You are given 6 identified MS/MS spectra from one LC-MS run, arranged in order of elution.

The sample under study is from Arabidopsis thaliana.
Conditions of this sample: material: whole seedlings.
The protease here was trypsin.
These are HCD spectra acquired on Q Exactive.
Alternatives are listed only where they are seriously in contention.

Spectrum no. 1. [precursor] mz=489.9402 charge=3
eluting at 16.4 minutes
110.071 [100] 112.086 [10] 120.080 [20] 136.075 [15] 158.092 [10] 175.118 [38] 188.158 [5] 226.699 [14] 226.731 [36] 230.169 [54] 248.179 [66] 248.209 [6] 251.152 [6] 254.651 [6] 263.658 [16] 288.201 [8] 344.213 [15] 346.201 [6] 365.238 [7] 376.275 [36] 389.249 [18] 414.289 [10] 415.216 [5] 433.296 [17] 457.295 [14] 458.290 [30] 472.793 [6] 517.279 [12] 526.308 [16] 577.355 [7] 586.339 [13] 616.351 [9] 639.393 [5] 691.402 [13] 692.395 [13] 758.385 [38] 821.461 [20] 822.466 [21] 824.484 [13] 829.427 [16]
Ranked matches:
- [+229.1629]-NLEGDALHTLR (confident, 99%)
PTMs: a TMT 6/10/11-plex tag on the N-terminus; Precursor mass error: -3.9 ppm; Intensity explained: 50%
Interpreted peaks: 110.071 = imm. H; 230.169 = cleaved tag; 175.118 = y1; 758.385 = b5; 389.249 = y3; 829.427 = b6; 263.658 = y4 2+; 526.308 = y4; 344.213 = b1; 457.295 = b2; 586.339 = b3; 158.092 = y1-NH3; 112.086 = imm. R-NH3; 288.201 = y2; 254.651 = y4-H2O 2+; 251.152 = internal LH; 639.393 = y5

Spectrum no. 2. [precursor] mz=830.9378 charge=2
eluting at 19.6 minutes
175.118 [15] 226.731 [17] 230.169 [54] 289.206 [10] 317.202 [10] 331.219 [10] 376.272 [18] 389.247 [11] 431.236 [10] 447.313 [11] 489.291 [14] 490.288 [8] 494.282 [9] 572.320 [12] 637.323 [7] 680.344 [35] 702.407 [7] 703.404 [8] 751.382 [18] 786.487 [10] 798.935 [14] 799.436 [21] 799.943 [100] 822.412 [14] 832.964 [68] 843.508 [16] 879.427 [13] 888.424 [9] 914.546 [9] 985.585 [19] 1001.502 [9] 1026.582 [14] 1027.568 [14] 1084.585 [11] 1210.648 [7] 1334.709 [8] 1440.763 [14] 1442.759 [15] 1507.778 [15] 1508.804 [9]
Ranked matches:
- [+229.1629]-SATM[+15.9949]PPEALEITR (fairly confident, 90%)
PTMs: a TMT 6/10/11-plex tag on the N-terminus and oxidation on M4; Precursor mass error: -5.7 ppm; Intensity explained: 28%
Interpreted peaks: 230.169 = cleaved tag; 799.436 = prec-CH4SO 2+ M+1; 175.118 = y1; 489.291 = b3; 822.412 = prec-NH3 2+; 798.935 = prec-CH4SO 2+; 572.320 = b4-CH4SO; 389.247 = y3; 317.202 = b1; 289.206 = a1; 490.288 = b3 M+1; 702.407 = y6; 637.323 = y11 2+

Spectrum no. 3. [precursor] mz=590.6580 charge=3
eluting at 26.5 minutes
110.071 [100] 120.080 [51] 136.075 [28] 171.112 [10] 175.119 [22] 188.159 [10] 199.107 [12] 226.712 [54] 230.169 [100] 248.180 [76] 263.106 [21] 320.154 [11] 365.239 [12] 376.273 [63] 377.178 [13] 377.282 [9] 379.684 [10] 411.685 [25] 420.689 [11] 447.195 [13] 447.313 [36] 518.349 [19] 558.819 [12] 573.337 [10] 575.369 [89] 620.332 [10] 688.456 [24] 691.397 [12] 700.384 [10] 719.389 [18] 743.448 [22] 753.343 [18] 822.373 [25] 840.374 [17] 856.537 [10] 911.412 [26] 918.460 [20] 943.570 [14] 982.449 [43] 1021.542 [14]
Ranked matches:
- [+229.1629]-FDM[+15.9949]GGSAAVLGAAK[+229.1629] isolated at M+1 (confident, 99%)
PTMs: a TMT 6/10/11-plex tag on the N-terminus, oxidation on M3 and a TMT 6/10/11-plex tag on K14; Intensity explained: 47%
Interpreted peaks: 230.169 = cleaved tag; 575.369 = y4; 376.273 = y1; 120.080 = imm. F; 982.449 = b8; 447.313 = y2; 911.412 = b7; 688.456 = y5; 918.460 = b8-CH4SO; 518.349 = y3; 753.343 = b5; 840.374 = b6; 377.282 = y1 M+1

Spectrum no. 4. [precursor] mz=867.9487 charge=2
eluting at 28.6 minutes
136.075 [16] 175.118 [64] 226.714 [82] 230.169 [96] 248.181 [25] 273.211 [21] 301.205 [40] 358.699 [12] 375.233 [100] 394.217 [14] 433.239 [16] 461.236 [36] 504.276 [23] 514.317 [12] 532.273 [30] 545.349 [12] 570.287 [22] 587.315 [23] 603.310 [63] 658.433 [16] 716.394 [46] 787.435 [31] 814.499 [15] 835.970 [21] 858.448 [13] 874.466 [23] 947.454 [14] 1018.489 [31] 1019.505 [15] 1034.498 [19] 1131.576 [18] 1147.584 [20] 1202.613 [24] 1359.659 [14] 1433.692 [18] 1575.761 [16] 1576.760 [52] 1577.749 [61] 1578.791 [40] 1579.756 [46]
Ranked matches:
- [+229.1629]-AC[+57.0215]AALASC[+57.0215]LPDSLR isolated at M+1 (confident, 99%)
PTMs: a TMT 6/10/11-plex tag on the N-terminus, carbamidomethylation on C2 and carbamidomethylation on C8; Intensity explained: 65%
Interpreted peaks: 375.233 = y3; 230.169 = cleaved tag; 175.118 = y1; 603.310 = b4; 716.394 = b5; 301.205 = b1; 461.236 = b2; 787.435 = b6; 1018.489 = y9; 532.273 = b3; 1202.613 = y11; 504.276 = a3; 874.466 = b7; 587.315 = y5; 570.287 = y5-NH3; 273.211 = a1; 1147.584 = b9; 1034.498 = b8; 1433.692 = y13; 1131.576 = y10; 433.239 = a2; 1019.505 = y9 M+1; 1359.659 = b11; 947.454 = y8; 858.448 = prec-H2O 2+

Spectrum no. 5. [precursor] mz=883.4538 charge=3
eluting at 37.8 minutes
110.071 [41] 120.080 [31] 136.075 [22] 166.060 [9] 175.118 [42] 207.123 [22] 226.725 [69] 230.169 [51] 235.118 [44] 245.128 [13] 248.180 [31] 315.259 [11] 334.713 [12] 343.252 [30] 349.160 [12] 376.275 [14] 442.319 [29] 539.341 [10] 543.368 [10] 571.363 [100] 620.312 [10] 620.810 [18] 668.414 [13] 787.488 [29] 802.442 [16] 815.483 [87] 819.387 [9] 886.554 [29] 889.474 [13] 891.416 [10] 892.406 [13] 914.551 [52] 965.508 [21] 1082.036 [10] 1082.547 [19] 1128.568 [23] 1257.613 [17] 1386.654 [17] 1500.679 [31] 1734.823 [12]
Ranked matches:
- [+229.1629]-IVEPFVPHNEEYYLNVVSDR (confident, 99%)
PTMs: a TMT 6/10/11-plex tag on the N-terminus; Precursor mass error: -3.4 ppm; Intensity explained: 78%
Interpreted peaks: 571.363 = b3; 815.483 = b5; 914.551 = b6; 230.169 = cleaved tag; 235.118 = internal PH; 175.118 = y1; 110.071 = imm. H; 120.080 = imm. F; 1500.679 = y12; 343.252 = b1; 442.319 = b2; 886.554 = a6; 787.488 = a5; 1128.568 = y9; 207.123 = internal PH-CO; 136.075 = imm. Y; 965.508 = y8; 1386.654 = y11; 1257.613 = y10; 802.442 = y7; 245.128 = internal PF; 668.414 = b4; 349.160 = internal PHN; 1734.823 = y14; 315.259 = a1; 543.368 = a3; 620.312 = y10-H2O 2+; 819.387 = y13 2+

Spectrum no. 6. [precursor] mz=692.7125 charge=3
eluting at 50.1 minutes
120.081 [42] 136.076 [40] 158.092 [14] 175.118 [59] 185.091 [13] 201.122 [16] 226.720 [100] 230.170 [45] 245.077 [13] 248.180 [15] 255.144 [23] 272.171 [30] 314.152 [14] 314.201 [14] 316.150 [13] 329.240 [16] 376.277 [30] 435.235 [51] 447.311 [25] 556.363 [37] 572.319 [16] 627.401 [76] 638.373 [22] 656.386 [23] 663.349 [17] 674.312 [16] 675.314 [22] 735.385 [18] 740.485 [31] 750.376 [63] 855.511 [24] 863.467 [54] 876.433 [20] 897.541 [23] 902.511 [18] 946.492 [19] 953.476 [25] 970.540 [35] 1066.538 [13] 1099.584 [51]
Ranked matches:
- [+229.1629]-VLNALDDELISLDYPR isolated at M+1 (confident, 99%)
PTMs: a TMT 6/10/11-plex tag on the N-terminus; Intensity explained: 60%
Interpreted peaks: 627.401 = b4; 750.376 = y6; 175.118 = y1; 863.467 = y7; 435.235 = y3; 1099.584 = b8; 230.170 = cleaved tag; 136.076 = imm. Y; 556.363 = b3; 970.540 = b7; 740.485 = b5; 272.171 = y2; 855.511 = b6; 255.144 = y2-NH3; 663.349 = y5; 201.122 = internal IS; 329.240 = b1; 158.092 = y1-NH3; 314.201 = internal LIS; 316.150 = internal SLD; 245.077 = internal DE